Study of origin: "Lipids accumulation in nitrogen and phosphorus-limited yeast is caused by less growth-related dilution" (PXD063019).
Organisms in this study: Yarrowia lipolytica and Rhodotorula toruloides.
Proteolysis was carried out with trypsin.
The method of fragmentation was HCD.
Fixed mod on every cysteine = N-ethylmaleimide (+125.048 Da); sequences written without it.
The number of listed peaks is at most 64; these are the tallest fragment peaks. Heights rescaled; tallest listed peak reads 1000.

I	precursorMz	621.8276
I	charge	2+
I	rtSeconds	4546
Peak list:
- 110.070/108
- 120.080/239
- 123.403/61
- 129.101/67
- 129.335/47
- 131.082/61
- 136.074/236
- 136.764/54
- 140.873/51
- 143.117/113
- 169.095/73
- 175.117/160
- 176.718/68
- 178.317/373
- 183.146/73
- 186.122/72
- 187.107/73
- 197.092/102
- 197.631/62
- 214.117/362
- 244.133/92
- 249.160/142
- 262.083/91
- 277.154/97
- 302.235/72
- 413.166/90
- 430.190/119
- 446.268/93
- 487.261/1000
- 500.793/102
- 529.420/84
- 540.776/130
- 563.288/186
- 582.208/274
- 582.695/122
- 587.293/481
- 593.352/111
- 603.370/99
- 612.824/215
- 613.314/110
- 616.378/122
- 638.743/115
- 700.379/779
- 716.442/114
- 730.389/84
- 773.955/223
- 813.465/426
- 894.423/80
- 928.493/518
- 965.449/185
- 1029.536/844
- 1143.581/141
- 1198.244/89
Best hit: VNTDILACIR
Assignment confidence: very high, 99%
Mods: only the fixed ones; Calculated monoisotopic mass: 1241.6438 Da; Mass error: -2.5 ppm; Share of listed intensity explained: 47%; Bonds covered: 7 of 9; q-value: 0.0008; Observed mass: 1241.641 Da; Residues whose order the peaks leave open: A7-I9
Peak labels: 175.117 y1 | 186.122 a2 | 197.092 b2-NH3 | 214.117 b2 | 413.166 b4-NH3 | 430.190 b4 | 563.288 y9-H2O^2 | 587.293 y4 | 612.824 p-H2O^2 | 613.314 p-NH3^2 | 700.379 y5 | 813.465 y6 | 928.493 y7 | 1029.536 y8 | 1143.581 y9